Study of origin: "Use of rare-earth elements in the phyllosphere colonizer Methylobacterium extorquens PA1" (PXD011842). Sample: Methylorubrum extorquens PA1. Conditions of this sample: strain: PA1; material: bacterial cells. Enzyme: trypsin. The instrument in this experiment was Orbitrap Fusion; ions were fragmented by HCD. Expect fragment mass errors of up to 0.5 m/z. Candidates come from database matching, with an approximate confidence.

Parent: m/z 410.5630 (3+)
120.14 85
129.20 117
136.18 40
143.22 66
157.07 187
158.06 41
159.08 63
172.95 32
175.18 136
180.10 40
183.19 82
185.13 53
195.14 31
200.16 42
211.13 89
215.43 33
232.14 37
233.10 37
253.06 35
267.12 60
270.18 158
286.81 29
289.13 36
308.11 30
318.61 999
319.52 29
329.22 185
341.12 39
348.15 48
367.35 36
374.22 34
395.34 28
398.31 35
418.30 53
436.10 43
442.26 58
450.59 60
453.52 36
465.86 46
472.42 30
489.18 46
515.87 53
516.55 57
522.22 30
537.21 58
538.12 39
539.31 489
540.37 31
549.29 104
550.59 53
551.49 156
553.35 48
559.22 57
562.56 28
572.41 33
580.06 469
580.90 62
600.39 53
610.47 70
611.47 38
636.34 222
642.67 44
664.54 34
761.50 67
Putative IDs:
1. AGALRPDLFNR - 99%
Mods: none | Molecular formula: C54H88N18O15 | Intensity explained: 24% | Cleavages seen: 6 of 10 | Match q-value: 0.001 | Protein: Ribonuclease R (rnr, A0AAX3WLK4) | Protein positions: 518-528 | Organism: Methylorubrum extorquens | Order not shown by the fragments: L4-R5, P6-D7, L8-N10
Interpreted peaks:
  175.18 y1 +R
  549.29 y4 +LFN
  761.50 y6 +PD
  551.49 y9 2+ +ALR
  580.06 y10 2+ +G
  129.20 b2 +AG
  200.16 b3 +A
  157.07 y1-H2O or b4 2+
  120.14 imm. F